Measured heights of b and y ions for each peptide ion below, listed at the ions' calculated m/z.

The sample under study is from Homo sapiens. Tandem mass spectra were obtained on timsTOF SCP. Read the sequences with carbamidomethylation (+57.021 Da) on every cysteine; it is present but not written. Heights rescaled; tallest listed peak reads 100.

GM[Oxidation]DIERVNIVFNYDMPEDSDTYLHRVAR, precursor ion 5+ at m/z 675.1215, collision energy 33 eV
(345.224,25)[y3]  (466.219,20)[b8++]  (501.326,24)[y4]
(508.293,32)[y8++]  (522.761,35)[b9++]  (565.807,28)[y9++]
(572.295,23)[b10++]  (609.323,29)[y10++]  (638.385,25)[y5]
(645.829,40)[b11++]  (666.836,57)[y11++]  (718.319,20)[b6]
(731.358,17)[y12++]  (779.884,100)[y13++]  (784.382,46)[b13++]
(817.387,10)[b7]  (845.404,25)[y14++]  (902.918,31)[y15++]
(931.430,34)[b8]  (1044.514,32)[b9]  (1115.005,24)[y18++]
(1143.583,34)[b10]

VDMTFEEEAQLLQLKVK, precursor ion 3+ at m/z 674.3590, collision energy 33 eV
(215.103,55)[b2]  (246.181,61)[y2]  (346.143,71)[b3]
(374.276,100)[y3]  (421.297,74)[y7++]  (487.360,63)[y4]
(615.419,26)[y5]  (649.888,66)[y11++]  (728.503,26)[y6]
(787.943,47)[y13++]  (838.467,71)[y14++]  (841.587,35)[y7]
(961.501,46)[y16++]  (969.646,38)[y8]  (981.387,21)[b8]
(1040.683,35)[y9]  (1052.424,61)[b9]  (1298.768,35)[y11]

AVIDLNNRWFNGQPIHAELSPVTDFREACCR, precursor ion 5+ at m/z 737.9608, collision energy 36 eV
(495.180,32)[y3]  (499.718,100)[y7++]  (566.217,54)[y4]
(607.756,72)[y9++]  (695.260,52)[y5]  (705.816,50)[y11++]
(740.394,69)[b7]  (749.332,30)[y12++]  (805.874,57)[y13++]
(851.361,49)[y6]  (870.396,44)[y14++]  (905.914,54)[y15++]
(974.444,43)[y16++]  (1030.986,60)[y17++]  (1079.512,40)[y18++]

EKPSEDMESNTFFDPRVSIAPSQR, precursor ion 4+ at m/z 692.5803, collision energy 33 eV
(244.135,13)[y4++]  (258.145,14)[b2]  (390.210,16)[y3]
(409.173,2)[b7++]  (442.230,12)[b4]  (487.262,6)[y4]
(507.296,16)[y9++]  (517.211,26)[b9++]  (555.823,100)[y10++]
(558.299,13)[y5]  (571.272,11)[b5]  (574.232,20)[b10++]
(613.336,17)[y11++]  (624.756,12)[b11++]  (671.383,9)[y6]
(686.299,27)[b6]  (686.870,20)[y12++]  (698.290,12)[b12++]
(758.416,8)[y7]  (760.404,29)[y13++]  (810.928,34)[y14++]
(817.340,9)[b7]  (857.484,3)[y8]  (867.950,13)[y15++]
(911.466,28)[y16++]  (946.382,9)[b8]  (1147.457,11)[b10]

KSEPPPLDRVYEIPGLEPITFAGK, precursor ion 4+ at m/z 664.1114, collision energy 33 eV
(275.171,18)[y3]  (345.177,56)[b3]  (367.216,100)[y7++]
(422.240,42)[y4]  (442.230,32)[b4]  (488.279,50)[y9++]
(523.287,39)[y5]  (565.316,30)[y11++]  (636.335,47)[b6]
(636.372,29)[y6]  (641.843,52)[b11++]  (706.364,69)[b12++]
(733.424,48)[y7]  (762.906,36)[b13++]  (839.944,17)[b15++]
(862.467,32)[y8]  (896.486,65)[b16++]  (961.007,39)[b17++]
(1116.599,16)[b20++]  (1129.625,27)[y11]

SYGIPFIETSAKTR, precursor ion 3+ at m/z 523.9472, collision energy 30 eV
(308.124,63)[b3]  (562.331,100)[y5]  (575.317,85)[y10++]
(663.378,76)[y6]  (792.421,51)[y7]  (905.505,20)[y8]

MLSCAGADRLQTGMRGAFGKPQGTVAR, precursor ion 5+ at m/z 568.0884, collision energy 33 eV
(316.180,39)[y6++]  (332.164,51)[b3]  (345.224,37)[y3]
(364.706,100)[y7++]  (446.272,59)[y4]  (503.294,63)[y5]
(594.828,24)[y12++]  (631.352,41)[y6]  (681.319,36)[b13++]
(728.405,56)[y7]  (913.521,12)[y9]  (1060.590,23)[y10]

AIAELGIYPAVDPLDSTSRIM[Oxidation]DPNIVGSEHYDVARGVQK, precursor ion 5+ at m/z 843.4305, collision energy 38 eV
(256.166,8)[b3]  (385.208,18)[b4]  (436.751,100)[y8++]
(498.292,45)[b5]  (555.314,42)[b6]  (586.812,20)[y10++]
(668.398,30)[b7]  (694.849,48)[y12++]  (723.360,46)[y13++]
(757.468,19)[y7]  (772.894,85)[y14++]  (829.436,62)[y15++]
(831.461,35)[b8]  (872.495,18)[y8]  (992.498,66)[y18++]
(1035.558,38)[y9]  (1172.617,17)[y10]  (1388.692,9)[y12]

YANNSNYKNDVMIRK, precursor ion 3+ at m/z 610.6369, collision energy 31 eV
(235.108,14)[b2]  (303.214,15)[y2]  (349.151,20)[b3]
(416.298,12)[y3]  (438.242,20)[y7++]  (463.194,8)[b4]
(547.338,16)[y4]  (550.226,24)[b5]  (583.821,16)[y9++]
(592.752,18)[b10++]  (640.843,19)[y10++]  (646.407,26)[y5]
(664.269,9)[b6]  (684.359,42)[y11++]  (741.380,18)[y12++]
(761.434,16)[y6]  (798.402,100)[y13++]  (833.920,16)[y14++]
(875.477,17)[y7]  (1003.572,7)[y8]

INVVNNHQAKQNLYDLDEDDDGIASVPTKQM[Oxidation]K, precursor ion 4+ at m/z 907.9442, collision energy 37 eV
(228.134,57)[b2]  (327.203,73)[b3]  (374.705,100)[y6++]
(503.273,93)[y9++]  (550.302,57)[y4]  (588.326,72)[y11++]
(623.836,61)[b11++]  (654.357,51)[b6]  (680.858,94)[b12++]
(703.353,41)[y13++]  (737.400,60)[b13++]  (748.402,48)[y6]
(847.471,55)[y7]  (876.445,72)[b15++]  (934.503,32)[y8]
(1005.540,57)[y9]

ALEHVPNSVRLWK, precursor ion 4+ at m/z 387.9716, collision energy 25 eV
(333.192,56)[y2]  (381.201,38)[b7++]  (394.742,79)[y6++]
(446.276,100)[y3]  (451.230,37)[b4]  (500.290,50)[y8++]
(549.825,48)[y9++]  (550.298,44)[b5]  (602.377,42)[y4]
(618.354,55)[y10++]  (701.446,39)[y5]  (761.394,10)[b7]
(788.478,38)[y6]  (902.521,58)[y7]  (999.573,25)[y8]

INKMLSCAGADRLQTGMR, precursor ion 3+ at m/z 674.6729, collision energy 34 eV
(228.134,39)[b2]  (356.229,32)[b3]  (363.181,21)[y3]
(431.240,24)[y7++]  (487.270,47)[b4]  (488.241,31)[b9++]
(552.783,13)[y10++]  (588.301,5)[y11++]  (592.287,37)[y5]
(600.354,30)[b5]  (668.316,36)[y12++]  (687.386,27)[b6]
(705.371,40)[y6]  (711.832,31)[y13++]  (768.375,99)[y14++]
(833.895,100)[y15++]  (861.472,38)[y7]  (897.942,43)[y16++]
(954.964,34)[y17++]